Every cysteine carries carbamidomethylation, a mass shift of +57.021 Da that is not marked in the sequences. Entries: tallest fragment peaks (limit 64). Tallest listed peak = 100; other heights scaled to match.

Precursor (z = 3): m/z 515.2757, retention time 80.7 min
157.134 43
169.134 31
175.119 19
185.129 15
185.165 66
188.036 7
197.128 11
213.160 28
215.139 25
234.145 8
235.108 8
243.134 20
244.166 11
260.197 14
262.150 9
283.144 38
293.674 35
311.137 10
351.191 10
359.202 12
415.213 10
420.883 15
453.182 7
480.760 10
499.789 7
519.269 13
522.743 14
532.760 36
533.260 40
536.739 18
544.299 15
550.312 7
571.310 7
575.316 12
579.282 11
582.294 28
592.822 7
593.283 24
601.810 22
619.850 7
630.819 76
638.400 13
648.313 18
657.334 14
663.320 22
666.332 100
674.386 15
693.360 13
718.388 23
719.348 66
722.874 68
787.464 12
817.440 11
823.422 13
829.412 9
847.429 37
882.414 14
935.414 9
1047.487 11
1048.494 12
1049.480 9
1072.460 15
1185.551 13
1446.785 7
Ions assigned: y2 at 260.20, y8++ at 544.30, y9++ at 601.81, y10++ at 666.33, y11++ at 722.87, b2 at 213.16, a2 at 185.17
First choice: VLEDYLREEHLK, probability 0.90
Modifications: none
Elemental formula: C69H110N18O22
Explained intensity: 23%
Backbone bonds with an ion: 5 of 11
Protein: Threonine--tRNA ligase (thrS, O67583)
Position in protein: 277-288
Protein's organism: Aquifex aeolicus
Order not fixed by the main ion series: Y5-H10, L11-K12

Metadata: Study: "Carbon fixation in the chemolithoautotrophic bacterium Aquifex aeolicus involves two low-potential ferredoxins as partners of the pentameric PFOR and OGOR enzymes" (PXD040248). The sample was taken from Aquifex aeolicus. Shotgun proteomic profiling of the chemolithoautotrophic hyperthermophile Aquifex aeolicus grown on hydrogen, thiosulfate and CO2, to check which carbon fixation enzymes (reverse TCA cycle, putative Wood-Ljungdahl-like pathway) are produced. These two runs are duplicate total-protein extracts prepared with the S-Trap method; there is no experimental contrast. Recorded for this sample: strain: VF5; material: cells; medium: SME mineral medium with H2/CO2 and thiosulfate; time: late exponential phase; extract: soluble fraction. Protease for the digest: trypsin. Note that the data were acquired on Q Exactive with HCD fragmentation.